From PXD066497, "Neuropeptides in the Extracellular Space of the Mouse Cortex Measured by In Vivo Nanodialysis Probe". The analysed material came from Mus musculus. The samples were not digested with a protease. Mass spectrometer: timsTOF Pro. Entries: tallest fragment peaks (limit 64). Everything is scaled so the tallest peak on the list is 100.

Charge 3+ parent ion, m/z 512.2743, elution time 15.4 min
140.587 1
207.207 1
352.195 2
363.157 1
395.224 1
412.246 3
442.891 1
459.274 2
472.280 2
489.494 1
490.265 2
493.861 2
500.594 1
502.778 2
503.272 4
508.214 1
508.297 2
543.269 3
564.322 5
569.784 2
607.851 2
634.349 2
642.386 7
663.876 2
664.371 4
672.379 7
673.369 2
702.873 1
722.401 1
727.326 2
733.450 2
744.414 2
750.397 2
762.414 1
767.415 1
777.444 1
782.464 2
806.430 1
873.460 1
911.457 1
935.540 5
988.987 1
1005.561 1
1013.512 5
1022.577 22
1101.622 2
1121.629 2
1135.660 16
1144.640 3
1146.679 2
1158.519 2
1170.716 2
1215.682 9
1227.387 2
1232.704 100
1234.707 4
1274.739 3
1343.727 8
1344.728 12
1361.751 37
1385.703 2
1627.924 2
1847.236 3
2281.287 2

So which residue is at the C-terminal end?
That is serine (S).

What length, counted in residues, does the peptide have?
13 residues.

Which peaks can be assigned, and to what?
{"1232.704": "y11", "1361.751": "y12", "1022.577": "y9", "1135.660": "y10", "1344.728": "y12-NH3", "1215.682": "y11-NH3", "1343.727": "y12-H2O", "642.386": "y6", "672.379": "y12-H2O++", "935.540": "y8", "503.272": "y9-NH3++", "472.280": "y4", "607.851": "y11-H2O++", "459.274": "y8-H2O++", "502.778": "y9-H2O++", "1005.561": "y9-NH3"}

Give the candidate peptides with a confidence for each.
(+42.01)-MEPLSHRGLPRLS
Assignment confidence: very high
Other possibilities: none in contention

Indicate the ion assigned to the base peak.
The signal at m/z 1232.704 is annotated y11: the last 11 residues (PLSHRGLPRLS), charge 1+.

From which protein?
Active breakpoint cluster region-related protein (Abr, Q5SSL4), residues 1 to 13.